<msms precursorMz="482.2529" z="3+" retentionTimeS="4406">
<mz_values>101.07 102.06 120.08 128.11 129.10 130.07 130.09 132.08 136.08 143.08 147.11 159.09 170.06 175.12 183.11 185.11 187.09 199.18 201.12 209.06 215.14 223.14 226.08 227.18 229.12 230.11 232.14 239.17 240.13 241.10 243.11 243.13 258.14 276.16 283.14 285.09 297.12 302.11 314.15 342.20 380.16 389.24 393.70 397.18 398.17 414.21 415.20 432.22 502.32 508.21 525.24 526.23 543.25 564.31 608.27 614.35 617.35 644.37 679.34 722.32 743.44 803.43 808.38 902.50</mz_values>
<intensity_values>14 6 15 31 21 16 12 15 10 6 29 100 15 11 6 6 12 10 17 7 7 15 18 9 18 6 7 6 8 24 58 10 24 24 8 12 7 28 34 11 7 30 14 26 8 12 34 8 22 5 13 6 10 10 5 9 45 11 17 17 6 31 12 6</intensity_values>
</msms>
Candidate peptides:
1. NQATQVWDILEK - 0.99
Calculated monoisotopic mass: 1443.7358 Da; Mass error: +0.7 ppm; Share of listed intensity explained: 67%; Bond coverage: 10 of 11; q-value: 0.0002; Stretches of unproven order: N1-Q2
Assignments: 101.07 (immonium Q), 102.06 (immonium E), 129.10 (y(1)-H2O), 130.09 (y(1)-NH3), 147.11 (y(1)), 159.09 (immonium W), 199.18 (int IL-CO), 201.12 (int DI-CO), 215.14 (int LE-CO), 226.08 (b(2)-NH3), 227.18 (int IL), 229.12 (int DI), 230.11 (int TQ), 243.11 (b(2)), 243.13 (int LE), 258.14 (y(2)-H2O), 276.16 (y(2)), 297.12 (b(3)-NH3), 302.11 (int WD), 314.15 (b(3)), 342.20 (int DIL), 389.24 (y(3)), 393.70 (y(6)-NH3^2+), 397.18 (b(4)-H2O), 398.17 (b(4)-NH3), 415.20 (b(4)), 502.32 (y(4)), 525.24 (b(5)-H2O), 526.23 (b(5)-NH3), 543.25 (b(5)), 617.35 (y(5)), 803.43 (y(6)), 902.50 (y(7))

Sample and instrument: The analysed material came from Drosophila melanogaster. enzyme=trypsin. Setup: Q Exactive, HCD.